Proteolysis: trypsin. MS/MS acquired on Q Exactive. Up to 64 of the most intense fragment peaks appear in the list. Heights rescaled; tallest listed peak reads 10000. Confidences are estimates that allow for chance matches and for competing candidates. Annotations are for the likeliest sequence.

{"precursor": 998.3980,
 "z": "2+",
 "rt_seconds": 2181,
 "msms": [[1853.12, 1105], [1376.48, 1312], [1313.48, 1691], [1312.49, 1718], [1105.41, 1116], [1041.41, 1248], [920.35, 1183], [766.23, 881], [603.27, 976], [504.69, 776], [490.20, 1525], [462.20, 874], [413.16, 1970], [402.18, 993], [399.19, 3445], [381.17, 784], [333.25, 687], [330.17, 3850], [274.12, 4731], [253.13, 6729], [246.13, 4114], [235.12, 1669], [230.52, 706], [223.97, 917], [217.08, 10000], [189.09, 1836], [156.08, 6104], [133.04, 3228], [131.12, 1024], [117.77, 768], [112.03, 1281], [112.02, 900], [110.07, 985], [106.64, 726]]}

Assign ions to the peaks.
y1 +H = 156.08, y2 +P = 253.13, y3 +C[Carbamidomethyl] = 413.16, y7 = 920.35, b2 +SE = 217.08, b3 +I = 330.17, b4 +C[Carbamidomethyl] = 490.20, y2-H2O = 235.12, y11-NH3 = 1376.48, a2 = 189.09, a4 = 462.20, internal IC[Carbamidomethyl]-CO = 246.13, internal IC[Carbamidomethyl] = 274.12, internal C[Carbamidomethyl]IQ = 402.18, imm(H) = 110.07, imm(C(cam)) = 133.04

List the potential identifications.
* SEIC[Carbamidomethyl]IQC[Carbamidomethyl]GQC[Carbamidomethyl]TM[Oxidation]VC[Carbamidomethyl]PH 99%

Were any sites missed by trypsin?
There are none.

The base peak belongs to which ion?
It is b2 at m/z 217.08: the first 2 residues (SE), charge 1+.

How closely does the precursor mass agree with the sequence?
Calc. m/z 998.3961, error +1.9 ppm.

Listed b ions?
b2, b3 and b4.